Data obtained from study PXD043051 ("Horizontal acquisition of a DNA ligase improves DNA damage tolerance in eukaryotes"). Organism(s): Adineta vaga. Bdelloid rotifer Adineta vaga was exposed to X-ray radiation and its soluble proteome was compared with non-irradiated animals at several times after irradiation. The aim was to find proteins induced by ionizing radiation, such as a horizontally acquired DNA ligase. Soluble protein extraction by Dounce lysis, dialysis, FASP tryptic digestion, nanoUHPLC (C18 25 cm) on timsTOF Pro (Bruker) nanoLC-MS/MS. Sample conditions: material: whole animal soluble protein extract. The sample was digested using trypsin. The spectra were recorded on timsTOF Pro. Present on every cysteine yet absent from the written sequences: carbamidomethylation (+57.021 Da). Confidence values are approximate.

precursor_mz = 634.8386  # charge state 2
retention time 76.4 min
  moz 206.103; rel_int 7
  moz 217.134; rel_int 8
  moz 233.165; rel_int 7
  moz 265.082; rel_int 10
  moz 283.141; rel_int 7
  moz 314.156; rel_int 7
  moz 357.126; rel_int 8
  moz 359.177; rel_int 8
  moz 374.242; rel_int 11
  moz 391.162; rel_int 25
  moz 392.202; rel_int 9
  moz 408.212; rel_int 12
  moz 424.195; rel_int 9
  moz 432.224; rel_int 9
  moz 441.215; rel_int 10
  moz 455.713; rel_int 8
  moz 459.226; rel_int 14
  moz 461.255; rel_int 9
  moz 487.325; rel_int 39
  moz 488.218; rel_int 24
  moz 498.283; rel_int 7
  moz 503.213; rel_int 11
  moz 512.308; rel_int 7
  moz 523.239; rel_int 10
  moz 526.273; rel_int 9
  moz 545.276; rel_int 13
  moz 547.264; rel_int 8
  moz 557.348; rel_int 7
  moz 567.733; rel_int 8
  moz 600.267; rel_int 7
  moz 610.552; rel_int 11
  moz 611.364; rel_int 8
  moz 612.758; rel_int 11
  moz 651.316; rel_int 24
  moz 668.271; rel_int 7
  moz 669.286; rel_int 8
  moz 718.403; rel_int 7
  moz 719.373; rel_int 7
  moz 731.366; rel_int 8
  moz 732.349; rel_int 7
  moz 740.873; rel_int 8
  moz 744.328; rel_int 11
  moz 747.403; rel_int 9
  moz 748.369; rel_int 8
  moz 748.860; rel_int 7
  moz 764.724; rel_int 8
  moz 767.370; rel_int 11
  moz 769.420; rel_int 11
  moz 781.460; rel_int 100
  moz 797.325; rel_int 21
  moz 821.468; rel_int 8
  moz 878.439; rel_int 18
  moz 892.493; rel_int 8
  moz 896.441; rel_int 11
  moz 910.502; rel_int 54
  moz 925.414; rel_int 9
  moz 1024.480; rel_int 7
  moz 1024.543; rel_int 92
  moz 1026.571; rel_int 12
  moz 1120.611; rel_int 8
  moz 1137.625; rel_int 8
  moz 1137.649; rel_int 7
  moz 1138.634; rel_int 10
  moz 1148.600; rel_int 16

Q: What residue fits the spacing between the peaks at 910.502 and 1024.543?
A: Gap: 114.041 | Match: asparagine (N) | Residue mass: 114.043

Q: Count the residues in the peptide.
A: The peptide is 10 residues long.

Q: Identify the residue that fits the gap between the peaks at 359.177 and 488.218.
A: The difference is 129.041, which corresponds to glutamate (E), residue mass 129.043.

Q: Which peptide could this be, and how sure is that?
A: MLNEFFLNIK [near certain]

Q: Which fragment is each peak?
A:
374.24: y3
487.33: y4
781.46: y6
910.50: y7
1024.54: y8
1137.63: y9
359.18: b3
488.22: b4
892.49: y7-H2O
1120.61: y9-NH3
217.13: a2
391.16: int. NEF
1138.63: y9 iso1

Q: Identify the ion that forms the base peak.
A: Ion: y6. m/z: 781.460. Corresponds to the last 6 residues (FFLNIK), charge 1+.

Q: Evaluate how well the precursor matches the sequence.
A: That is an error of -0.7 ppm, since the calculated m/z is 634.8390.